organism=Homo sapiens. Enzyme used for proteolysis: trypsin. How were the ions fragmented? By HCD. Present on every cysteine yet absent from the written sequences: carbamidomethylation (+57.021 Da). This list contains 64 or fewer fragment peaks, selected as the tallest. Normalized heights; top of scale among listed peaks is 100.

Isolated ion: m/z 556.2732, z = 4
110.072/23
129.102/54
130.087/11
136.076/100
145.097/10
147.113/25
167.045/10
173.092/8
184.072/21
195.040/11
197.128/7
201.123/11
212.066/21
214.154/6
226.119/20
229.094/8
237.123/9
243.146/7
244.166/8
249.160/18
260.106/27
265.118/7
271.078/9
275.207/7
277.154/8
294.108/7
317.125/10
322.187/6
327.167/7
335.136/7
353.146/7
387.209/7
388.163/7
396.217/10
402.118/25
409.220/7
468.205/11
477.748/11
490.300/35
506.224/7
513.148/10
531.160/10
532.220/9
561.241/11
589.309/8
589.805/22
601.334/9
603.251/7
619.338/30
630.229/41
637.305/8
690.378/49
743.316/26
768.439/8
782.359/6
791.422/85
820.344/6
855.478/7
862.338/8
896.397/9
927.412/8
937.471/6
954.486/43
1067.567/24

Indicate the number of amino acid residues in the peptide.
19 residues long.

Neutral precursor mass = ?
2221.064 Da. Working: subtract the proton mass 1.00728 from the m/z, then multiply by 4.

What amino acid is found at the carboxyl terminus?
Lysine (K).

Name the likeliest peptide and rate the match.
* NNSIHAMQMQLYTAETNKK (almost certain, 99%)

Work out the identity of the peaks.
[(136.08, "imm. Y"), (791.42, "y7"), (129.10, "y1-18"), (690.38, "y6"), (954.49, "y8"), (490.30, "y4"), (619.34, "y5"), (260.11, "int MQ"), (147.11, "y1"), (1067.57, "y9"), (110.07, "imm. H"), (589.81, "y10-17^2+"), (212.07, "b2-17"), (249.16, "int LY-28"), (477.75, "y8^2+"), (201.12, "int SI"), (130.09, "y1-17"), (468.21, "int HAMQ"), (145.10, "int TA-28"), (396.22, "y7^2+"), (237.12, "int YT-28"), (601.33, "y5-18"), (896.40, "b8"), (173.09, "int TA"), (589.31, "y10-18^2+"), (277.15, "int LY"), (229.09, "b2"), (637.31, "b6"), (243.15, "int NK"), (388.16, "int QMQ"), (275.21, "y2"), (387.21, "y7-18^2+"), (409.22, "int SIHA"), (265.12, "int YT"), (322.19, "int IHA"), (937.47, "y8-17")]

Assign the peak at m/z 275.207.
m/z 275.207: y2, the last 2 residues (KK), charge 1+.

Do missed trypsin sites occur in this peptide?
The sequence shows 1: after K18.

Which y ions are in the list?
y1, y2, y4, y5, y6, y7, y8 and y9.